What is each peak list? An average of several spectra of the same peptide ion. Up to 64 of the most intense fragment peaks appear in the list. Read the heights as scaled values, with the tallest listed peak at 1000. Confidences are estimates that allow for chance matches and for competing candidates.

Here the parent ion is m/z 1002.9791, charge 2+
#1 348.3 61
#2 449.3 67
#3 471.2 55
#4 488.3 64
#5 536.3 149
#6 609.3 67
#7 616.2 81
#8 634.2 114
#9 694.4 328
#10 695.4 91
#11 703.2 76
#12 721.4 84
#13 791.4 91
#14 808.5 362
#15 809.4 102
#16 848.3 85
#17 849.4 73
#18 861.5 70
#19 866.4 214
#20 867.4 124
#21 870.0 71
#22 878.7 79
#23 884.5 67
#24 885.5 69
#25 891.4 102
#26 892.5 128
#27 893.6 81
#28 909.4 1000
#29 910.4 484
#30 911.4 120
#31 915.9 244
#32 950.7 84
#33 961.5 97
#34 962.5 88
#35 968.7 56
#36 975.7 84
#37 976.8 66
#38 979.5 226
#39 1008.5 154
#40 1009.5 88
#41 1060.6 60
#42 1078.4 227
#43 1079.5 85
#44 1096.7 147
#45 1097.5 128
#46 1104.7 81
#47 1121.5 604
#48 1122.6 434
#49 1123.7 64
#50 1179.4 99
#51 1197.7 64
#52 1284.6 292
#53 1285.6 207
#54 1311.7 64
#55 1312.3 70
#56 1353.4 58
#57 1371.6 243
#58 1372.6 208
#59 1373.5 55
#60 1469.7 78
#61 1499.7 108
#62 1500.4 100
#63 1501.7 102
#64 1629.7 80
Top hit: TFGAEQSYIVTNGTSTSNK (prob. 99%)
Theoretical neutral mass: 2003.9436 Da
Intensity explained: 74%
Protein match: Constitutive lysine decarboxylase (ldcC, P52095)
Marked peaks: y3 at 348.3 | y4 at 449.3 | y5 at 536.3 | y7 at 694.4 | y8 at 808.5 | y9 at 909.4 | y10 at 1008.5 | y11 at 1121.5 | y12 at 1284.6 | y13 at 1371.6 | y14 at 1499.7 | b6 at 634.2 | b7 at 721.4 | b8 at 884.5 | b10 at 1096.7 | b11 at 1197.7 | b12 at 1311.7 | b14 at 1469.7 | y8-NH3 at 791.4 | y9-H2O at 891.4 | y17-H2O 2+ at 870.0 | b5-H2O at 488.3 | b6-H2O at 616.2 | b7-H2O at 703.2 | b8-H2O at 866.4 | b9-H2O at 979.5 | b10-H2O at 1078.4 | b11-H2O at 1179.4 | y7 M+1 at 695.4 | y8 M+1 at 809.4 | y9 M+1 at 910.4 | y10 M+1 at 1009.5 | b10 M+1 at 1097.5 | y11 M+1 at 1122.6 | y12 M+1 at 1285.6 | y13 M+1 at 1372.6

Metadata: The sample material stems from Escherichia coli. Fragmentation mode: CID. Expect fragment mass errors of up to 0.5 m/z.